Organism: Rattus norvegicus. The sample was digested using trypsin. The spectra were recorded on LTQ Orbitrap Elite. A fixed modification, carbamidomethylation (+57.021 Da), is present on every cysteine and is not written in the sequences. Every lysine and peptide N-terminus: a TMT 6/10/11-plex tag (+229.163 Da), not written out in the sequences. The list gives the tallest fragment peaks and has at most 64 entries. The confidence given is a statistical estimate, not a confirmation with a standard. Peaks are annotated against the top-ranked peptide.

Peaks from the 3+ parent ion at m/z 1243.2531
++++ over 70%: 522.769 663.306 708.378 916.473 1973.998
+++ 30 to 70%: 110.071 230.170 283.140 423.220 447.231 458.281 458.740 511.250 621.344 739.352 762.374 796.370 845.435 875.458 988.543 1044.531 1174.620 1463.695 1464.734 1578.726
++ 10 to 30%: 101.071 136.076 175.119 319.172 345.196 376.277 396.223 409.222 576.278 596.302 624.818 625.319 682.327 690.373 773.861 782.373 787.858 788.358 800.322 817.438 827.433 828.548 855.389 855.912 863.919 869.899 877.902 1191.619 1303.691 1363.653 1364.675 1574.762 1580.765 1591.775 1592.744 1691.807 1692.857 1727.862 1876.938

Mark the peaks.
{"175.119": "y(1) +R", "319.172": "y(3) +GS", "447.231": "y(4) +Q", "576.278": "y(5) +E", "663.306": "y(6) +S", "762.374": "y(7) +V", "875.458": "y(8) +L", "988.543": "y(9) +L", "1174.620": "y(10) +W", "1463.695": "y(12) +CE", "1578.726": "y(13) +D", "1691.807": "y(14) +L", "345.196": "b(1) +D", "458.281": "b(2) +L", "621.344": "b(3) +Y", "708.378": "b(4) +S", "845.435": "b(5) +H", "423.220": "b(5) 2+", "916.473": "b(6) +A", "458.740": "b(6) 2+", "1044.531": "b(7) +Q", "522.769": "b(7) 2+", "596.302": "b(8) 2+ +F", "624.818": "b(9) 2+ +G", "1363.653": "b(10) +D", "682.327": "b(10) 2+", "739.352": "b(11) 2+ +N", "796.370": "b(12) 2+ +N", "877.902": "b(13) 2+ +Y", "690.373": "b(4)-H2O", "827.433": "b(5)-H2O", "787.858": "b(12)-NH3 2+", "817.438": "a(5)", "283.140": "internal PGQ", "396.223": "internal PGQL", "511.250": "internal PGQLD", "101.071": "imm Q", "110.071": "imm H", "136.076": "imm Y", "230.170": "intact tag", "625.319": "b(9) 2+ isotope", "788.358": "b(12)-NH3 2+ isotope"}

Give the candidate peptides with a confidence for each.
DLYSHAQFGDNNYPGQLDCEWLLVSEQGSR (99%)